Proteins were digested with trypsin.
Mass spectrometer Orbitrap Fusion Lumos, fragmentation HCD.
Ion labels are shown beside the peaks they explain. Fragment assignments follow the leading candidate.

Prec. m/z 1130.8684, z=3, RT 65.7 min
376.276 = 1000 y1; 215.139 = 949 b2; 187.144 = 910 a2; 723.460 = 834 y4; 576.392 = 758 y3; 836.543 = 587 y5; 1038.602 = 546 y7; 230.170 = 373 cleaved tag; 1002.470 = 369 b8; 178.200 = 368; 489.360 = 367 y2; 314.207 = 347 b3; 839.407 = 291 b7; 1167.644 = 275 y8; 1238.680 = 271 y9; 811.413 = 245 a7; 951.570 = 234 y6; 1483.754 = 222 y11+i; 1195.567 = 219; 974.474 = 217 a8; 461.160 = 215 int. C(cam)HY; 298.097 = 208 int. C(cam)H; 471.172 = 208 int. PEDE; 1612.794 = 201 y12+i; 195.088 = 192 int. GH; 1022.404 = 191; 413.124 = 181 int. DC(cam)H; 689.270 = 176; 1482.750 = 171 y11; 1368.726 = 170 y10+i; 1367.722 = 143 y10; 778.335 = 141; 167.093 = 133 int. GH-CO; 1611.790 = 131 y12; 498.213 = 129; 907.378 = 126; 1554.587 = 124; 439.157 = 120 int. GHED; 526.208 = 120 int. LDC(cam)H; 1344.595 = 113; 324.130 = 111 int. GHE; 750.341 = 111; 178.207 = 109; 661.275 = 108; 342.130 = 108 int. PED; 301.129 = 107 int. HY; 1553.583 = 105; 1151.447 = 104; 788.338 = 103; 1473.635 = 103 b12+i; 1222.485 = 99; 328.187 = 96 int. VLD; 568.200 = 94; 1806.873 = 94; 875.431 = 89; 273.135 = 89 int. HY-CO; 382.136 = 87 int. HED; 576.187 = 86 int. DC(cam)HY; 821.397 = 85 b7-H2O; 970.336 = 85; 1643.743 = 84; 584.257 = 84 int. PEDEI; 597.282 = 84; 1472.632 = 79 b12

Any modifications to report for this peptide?
Yes, the following: carbamidomethylation on C6 and a TMT 6/10/11-plex tag on K27.

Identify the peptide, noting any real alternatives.
TLVLDC(cam)HYPEDEIGHEDEAESDIFSIK(tmt)
Conf.: 99%